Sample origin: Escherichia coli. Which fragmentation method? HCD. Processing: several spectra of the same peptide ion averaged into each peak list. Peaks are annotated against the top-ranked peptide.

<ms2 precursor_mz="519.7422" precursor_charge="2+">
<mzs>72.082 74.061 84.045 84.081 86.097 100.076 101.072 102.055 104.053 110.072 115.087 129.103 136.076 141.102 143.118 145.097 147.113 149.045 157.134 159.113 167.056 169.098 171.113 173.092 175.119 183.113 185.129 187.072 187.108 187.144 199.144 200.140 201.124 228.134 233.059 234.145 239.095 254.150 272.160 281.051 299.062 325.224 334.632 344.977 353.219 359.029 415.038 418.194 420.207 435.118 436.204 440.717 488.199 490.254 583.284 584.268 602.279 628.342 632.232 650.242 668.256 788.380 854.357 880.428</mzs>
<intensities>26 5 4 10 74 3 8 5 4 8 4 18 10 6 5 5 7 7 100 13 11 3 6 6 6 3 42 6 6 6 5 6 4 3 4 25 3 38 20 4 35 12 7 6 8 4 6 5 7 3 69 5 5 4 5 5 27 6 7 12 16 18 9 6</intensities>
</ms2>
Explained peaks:
m/z 147.113: y1
m/z 234.145: y2
m/z 436.204: y4
m/z 668.256: y6
m/z 334.632: y6^2+
m/z 854.357: y8
m/z 185.129: b2
m/z 272.160: b3
m/z 129.103: y1-H2O
m/z 418.194: y4-H2O
m/z 650.242: y6-H2O
m/z 254.150: b3-H2O
m/z 353.219: b4-H2O
m/z 157.134: a2
m/z 159.113: internal-SV-CO
m/z 169.098: internal-SV-H2O
m/z 183.113: internal-LS-H2O
m/z 187.108: internal-SV
m/z 201.124: internal-LS
m/z 233.059: internal-PC[Dioxidation]
m/z 435.118: internal-PC[Dioxidation]SD
m/z 72.082: V immonium
m/z 84.081: K-NH3 immonium
m/z 86.097: L/I immonium
Sequences that fit:
- ALSVPC[Dioxidation]SDSK (confident)
Matched intensity: 64%
Cleavages seen: 6 of 9
From protein: Chaperonin GroEL (groEL, P0A6F5)
Location: 133-142